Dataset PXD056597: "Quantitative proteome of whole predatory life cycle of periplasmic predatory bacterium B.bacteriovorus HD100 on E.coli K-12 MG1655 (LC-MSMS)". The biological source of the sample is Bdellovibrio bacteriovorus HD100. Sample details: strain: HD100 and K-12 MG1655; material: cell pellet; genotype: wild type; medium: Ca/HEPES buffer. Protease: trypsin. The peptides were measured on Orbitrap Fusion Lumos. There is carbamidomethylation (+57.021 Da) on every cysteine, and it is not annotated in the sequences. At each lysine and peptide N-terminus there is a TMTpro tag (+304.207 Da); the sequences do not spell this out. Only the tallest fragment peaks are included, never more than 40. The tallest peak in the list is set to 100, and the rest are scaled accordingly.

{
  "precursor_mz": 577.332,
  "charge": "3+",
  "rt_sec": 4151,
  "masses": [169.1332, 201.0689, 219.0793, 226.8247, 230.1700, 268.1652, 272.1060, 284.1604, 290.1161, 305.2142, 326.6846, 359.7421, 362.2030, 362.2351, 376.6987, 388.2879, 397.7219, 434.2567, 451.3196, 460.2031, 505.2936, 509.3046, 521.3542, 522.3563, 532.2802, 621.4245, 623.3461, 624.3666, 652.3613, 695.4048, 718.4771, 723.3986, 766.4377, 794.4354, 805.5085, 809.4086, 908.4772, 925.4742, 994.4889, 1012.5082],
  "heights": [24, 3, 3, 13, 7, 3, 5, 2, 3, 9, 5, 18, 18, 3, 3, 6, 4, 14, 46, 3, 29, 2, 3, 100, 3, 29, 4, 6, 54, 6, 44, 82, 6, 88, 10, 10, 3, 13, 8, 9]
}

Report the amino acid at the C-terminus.
It is lysine (K).

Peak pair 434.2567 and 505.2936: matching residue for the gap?
Measured gap 71.0369 versus residue mass 71.0371: a match to alanine (A).

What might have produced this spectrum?
EAFAAMSPVAK
Certainty: very strong
Lower-ranked matches: none found

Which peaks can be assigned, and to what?
y2 = 522.3563 | b5 = 794.4354 | b4 = 723.3986 | b3 = 652.3613 | y1 = 451.3196 | y4 = 718.4771 | b2 = 505.2936 | y3 = 621.4245 | y4++ = 359.7421 | b1 = 434.2567 | b6 = 925.4742 | y5 = 805.5085 | cleaved tag = 305.2142 | b7 = 1012.5082 | b7-H2O = 994.4889 | a3 = 624.3666 | a5 = 766.4377 | a4 = 695.4048 | int(AMS-H2O) = 272.1060 | int(PVA) = 268.1652 | int(MS) = 219.0793 | int(AMS) = 290.1161 | int(MS-H2O) = 201.0689 | int(SPV) = 284.1604

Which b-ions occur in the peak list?
b1, b2, b3, b4, b5, b6 and b7.

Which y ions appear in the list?
y1, y2, y3, y4 and y5.